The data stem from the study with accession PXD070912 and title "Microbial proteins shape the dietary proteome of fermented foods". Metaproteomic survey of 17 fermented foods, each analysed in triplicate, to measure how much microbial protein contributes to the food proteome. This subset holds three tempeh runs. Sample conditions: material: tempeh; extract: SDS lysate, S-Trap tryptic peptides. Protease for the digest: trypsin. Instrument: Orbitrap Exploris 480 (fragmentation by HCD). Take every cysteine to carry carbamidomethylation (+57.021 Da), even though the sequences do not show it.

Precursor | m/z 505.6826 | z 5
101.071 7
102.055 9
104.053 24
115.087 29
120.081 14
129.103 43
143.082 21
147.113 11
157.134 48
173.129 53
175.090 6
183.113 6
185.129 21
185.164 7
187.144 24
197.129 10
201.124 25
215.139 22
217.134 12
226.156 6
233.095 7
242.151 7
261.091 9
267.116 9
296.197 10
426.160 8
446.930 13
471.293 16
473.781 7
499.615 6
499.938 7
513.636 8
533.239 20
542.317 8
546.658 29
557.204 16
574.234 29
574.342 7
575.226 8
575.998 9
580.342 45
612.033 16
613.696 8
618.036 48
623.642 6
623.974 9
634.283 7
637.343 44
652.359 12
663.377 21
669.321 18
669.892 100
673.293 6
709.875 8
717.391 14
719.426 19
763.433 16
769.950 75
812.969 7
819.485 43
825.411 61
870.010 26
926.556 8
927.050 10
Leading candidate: AAMENGVLTVTVPKEEQKKPQVK
Match confidence: 90%
Molecular formula: C110H190N30O35S
Theoretical neutral mass: 2523.3731 Da
Precursor error: +1.4 ppm
Bond coverage: 10 of 22
Measured neutral mass: 2523.377 Da
Order taken from the database: M3-G6, P13-K19, P20-V22
Assigned peaks:
  101.071 Q immonium
  102.055 E immonium
  104.053 M immonium
  115.087 a2
  129.103 y1-H2O
  143.082 b2
  147.113 y1
  173.129 internal TV-CO
  183.113 internal TV-H2O
  187.144 internal LT-CO
  197.129 internal VP
  201.124 internal TV
  215.139 internal LT
  226.156 internal PK
  233.095 internal ME-CO
  261.091 internal ME
  446.930 y11^3
  471.293 y4
  513.636 y13^3
  546.658 y14^3
  557.204 b6-NH3
  574.234 b6
  580.342 y15^3
  618.036 y16^3
  669.892 y11^2
  673.293 b7
  719.426 y12^2
  769.950 y13^2
  819.485 y14^2
  870.010 y15^2
  926.556 y16^2
  927.050 y16^2+i